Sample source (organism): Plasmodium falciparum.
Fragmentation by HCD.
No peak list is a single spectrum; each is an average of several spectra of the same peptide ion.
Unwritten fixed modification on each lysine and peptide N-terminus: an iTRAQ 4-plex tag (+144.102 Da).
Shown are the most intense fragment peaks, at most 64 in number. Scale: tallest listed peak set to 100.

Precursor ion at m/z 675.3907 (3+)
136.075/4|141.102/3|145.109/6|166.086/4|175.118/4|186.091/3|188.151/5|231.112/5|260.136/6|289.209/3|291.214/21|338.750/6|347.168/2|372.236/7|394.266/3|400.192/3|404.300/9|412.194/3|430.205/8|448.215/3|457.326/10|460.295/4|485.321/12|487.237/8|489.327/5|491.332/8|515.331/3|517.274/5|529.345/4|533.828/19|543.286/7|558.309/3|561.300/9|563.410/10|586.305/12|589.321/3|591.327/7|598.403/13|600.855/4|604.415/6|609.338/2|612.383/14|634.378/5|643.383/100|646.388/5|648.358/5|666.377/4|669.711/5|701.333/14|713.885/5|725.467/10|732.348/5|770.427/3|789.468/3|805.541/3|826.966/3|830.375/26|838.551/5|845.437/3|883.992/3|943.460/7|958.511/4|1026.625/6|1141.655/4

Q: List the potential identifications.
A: LNILMNDFNELKK
Confidence in the match: 99%

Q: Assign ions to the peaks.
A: cleaved tag at 145.109 | y1 at 291.214 | y3^2 at 338.750 | b2 at 372.236 | y4-18^2 at 394.266 | a3 at 457.326 | y5^2 at 460.295 | b3 at 485.321 | int. ELK at 515.331 | y6^2 at 533.828 | y2 at 563.410 | b4 at 598.403 | y8^2 at 648.358 | prec-17^3 at 669.711 | y9^2 at 713.885 | y10^2 at 770.427 | y4 at 805.541 | y11^2 at 826.966 | y12^2 at 883.992 | b7 at 958.511

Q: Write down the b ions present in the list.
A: b2, b3, b4 and b7.

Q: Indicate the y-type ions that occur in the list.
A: y1, y2, y3, y4, y5, y6, y8, y9, y10, y11 and y12.

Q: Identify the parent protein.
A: Structural maintenance of chromosomes protein 3 homolog (PFD0685c, Q8I1U7), residues 964 to 976.